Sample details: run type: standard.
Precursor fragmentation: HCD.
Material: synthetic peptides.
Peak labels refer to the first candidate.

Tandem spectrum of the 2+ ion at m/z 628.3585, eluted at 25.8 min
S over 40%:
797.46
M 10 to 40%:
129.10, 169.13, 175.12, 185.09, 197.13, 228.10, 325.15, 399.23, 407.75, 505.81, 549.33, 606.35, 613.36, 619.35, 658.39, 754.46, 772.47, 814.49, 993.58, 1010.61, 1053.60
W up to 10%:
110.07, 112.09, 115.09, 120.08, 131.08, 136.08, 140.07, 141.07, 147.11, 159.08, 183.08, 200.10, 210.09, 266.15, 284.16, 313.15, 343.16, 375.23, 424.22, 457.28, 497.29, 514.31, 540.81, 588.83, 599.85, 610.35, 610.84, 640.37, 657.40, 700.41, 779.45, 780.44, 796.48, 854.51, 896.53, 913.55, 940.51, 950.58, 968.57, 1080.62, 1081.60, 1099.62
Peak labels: y1 (175.12) | y3 (375.23) | y7 (814.49) | y7++ (407.75) | y8 (913.55) | y8++ (457.28) | y9 (1010.61) | y9++ (505.81) | y10++ (549.33) | y11++ (599.85) | b2 (159.08) | b4 (343.16) | b11 (1081.60) | y4-NH3 (514.31) | y6-NH3 (700.41) | y7-H2O (796.48) | y7-NH3 (797.46) | y7-NH3++ (399.23) | y8-NH3 (896.53) | y9-NH3 (993.58) | y9-NH3++ (497.29) | y10-NH3 (1080.62) | y10-NH3++ (540.81) | b2-H2O (141.07) | b3-H2O (228.10) | b4-H2O (325.15) | b5-H2O (424.22) | a2 (131.08) | a11 (1053.60) | precursor-H2O++ (619.35) | int. PV-CO (169.13) | int. SP (185.09) | int. PV (197.13) | int. SPV-H2O (266.15) | int. SPV (284.16) | int. PSVRSL (640.37) | imm. R-NH3 (112.09)
Possible sequences:
1. GTSPVPSVRSLR (almost certain)
Molecular formula: C53H94N18O17 | Theoretical neutral mass: 1254.7044 Da | Precursor error: -1.6 ppm | Explained intensity: 75% | Order not fixed by the main ion series: P6-R9, S10-L11